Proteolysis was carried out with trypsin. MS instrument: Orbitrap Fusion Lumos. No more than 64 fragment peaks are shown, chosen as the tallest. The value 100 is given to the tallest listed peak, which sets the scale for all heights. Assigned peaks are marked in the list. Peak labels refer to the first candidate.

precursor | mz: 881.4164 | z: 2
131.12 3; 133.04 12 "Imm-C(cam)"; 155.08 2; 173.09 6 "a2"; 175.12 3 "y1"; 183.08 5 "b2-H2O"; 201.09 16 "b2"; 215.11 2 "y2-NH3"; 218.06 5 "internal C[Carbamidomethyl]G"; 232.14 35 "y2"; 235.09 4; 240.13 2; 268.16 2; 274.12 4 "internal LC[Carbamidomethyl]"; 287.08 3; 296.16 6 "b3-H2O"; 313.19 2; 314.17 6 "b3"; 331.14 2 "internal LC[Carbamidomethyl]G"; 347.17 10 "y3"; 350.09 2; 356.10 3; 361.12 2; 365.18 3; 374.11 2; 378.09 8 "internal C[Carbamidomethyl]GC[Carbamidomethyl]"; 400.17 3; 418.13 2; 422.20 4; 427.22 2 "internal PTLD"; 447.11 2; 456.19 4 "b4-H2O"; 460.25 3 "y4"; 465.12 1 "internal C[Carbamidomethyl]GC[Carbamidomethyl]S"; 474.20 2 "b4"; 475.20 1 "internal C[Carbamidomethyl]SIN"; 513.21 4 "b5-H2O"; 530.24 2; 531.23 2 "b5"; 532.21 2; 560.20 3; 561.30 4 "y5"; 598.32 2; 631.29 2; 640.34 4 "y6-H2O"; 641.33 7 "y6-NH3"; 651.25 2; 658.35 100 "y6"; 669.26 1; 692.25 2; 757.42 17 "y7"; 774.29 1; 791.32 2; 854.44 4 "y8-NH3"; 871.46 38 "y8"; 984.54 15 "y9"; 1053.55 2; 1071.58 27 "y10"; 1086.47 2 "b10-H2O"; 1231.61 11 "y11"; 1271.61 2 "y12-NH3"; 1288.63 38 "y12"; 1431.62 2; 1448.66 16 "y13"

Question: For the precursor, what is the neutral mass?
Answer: 1760.818 Da; that is (m/z − 1.00728) times 2.

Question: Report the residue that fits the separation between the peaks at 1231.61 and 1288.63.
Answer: That is a gap of 57.02, so it matches glycine (G) (residue mass 57.02).

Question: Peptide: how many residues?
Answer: Residues: 16.

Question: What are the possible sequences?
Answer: EALC[Carbamidomethyl]GC[Carbamidomethyl]SINVPTLDGR, 98%

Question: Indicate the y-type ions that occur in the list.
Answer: y1, y2, y3, y4, y5, y6, y7, y8, y9, y10, y11, y12 and y13.

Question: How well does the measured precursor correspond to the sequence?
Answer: The calculated m/z is 881.4166, so the error is -0.2 ppm.